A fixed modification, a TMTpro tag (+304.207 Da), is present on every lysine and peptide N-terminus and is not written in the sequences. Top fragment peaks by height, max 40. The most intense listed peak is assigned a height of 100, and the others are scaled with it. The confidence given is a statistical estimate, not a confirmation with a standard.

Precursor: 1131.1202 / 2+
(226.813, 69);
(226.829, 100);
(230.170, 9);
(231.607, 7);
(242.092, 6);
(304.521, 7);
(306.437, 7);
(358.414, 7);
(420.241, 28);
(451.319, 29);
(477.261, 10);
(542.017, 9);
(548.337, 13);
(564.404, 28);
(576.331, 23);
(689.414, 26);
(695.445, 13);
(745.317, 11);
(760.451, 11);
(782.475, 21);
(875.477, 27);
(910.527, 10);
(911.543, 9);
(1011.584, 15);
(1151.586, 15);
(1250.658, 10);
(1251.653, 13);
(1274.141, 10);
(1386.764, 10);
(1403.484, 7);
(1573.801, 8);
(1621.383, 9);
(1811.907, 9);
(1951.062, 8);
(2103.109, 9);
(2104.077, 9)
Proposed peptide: DGVIADFEVTQSMLK (0.99)
Monoisotopic mass: 2260.2270 Da
Error: -0.5 ppm
Backbone bonds with an ion: 13 of 14
Source protein: Cell shape-determining protein MreB (mreB, Q6MR84)
Location: 96-110
Protein's organism: Bdellovibrio bacteriovorus
Observed mass: 2260.226 Da
Residues the ladder does not order: F7-E8
Peak annotations:
451.319,y1 +K
564.404,y2 +L
695.445,y3 +M
782.475,y4 +S
910.527,y5 +Q
1011.584,y6 +T
1386.764,y9 +FEV
420.241,b1 +D
477.261,b2 +G
576.331,b3 +V
689.414,b4 +I
760.451,b5 +A
875.477,b6 +D
1151.586,b8 +FE
1250.658,b9 +V
548.337,a3
1251.653,b9+i

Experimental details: Species: Bdellovibrio bacteriovorus HD100. Recorded for this sample: strain: HD100 and K-12 MG1655; material: cell pellet; genotype: wild type; medium: Ca/HEPES buffer. Protease for the digest: trypsin. The mass spectrometer was Orbitrap Fusion Lumos.